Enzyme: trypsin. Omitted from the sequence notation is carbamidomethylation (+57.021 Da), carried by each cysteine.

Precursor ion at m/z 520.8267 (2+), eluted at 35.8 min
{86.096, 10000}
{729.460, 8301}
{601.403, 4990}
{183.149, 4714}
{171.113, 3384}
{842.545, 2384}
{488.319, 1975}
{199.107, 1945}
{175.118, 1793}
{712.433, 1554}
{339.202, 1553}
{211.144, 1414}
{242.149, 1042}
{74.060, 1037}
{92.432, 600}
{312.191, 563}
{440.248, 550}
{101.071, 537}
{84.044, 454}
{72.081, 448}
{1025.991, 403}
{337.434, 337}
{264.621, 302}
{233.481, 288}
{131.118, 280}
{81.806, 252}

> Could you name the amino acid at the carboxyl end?
Arginine, R.

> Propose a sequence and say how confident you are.
* TPIQITIVR: 99%

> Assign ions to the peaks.
72.081 [immonium V] | 74.060 [a1] | 84.044 [immonium Q-NH3] | 86.096 [immonium L/I] | 101.071 [immonium Q] | 171.113 [a2] | 175.118 [y1] | 183.149 [PI-CO internal] | 199.107 [b2] | 211.144 [PI internal] | 242.149 [IQ internal] | 312.191 [b3] | 339.202 [PIQ internal] | 440.248 [b4] | 488.319 [y4] | 601.403 [y5] | 712.433 [y6-NH3] | 729.460 [y6] | 842.545 [y7]

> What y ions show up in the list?
y1, y4, y5, y6 and y7.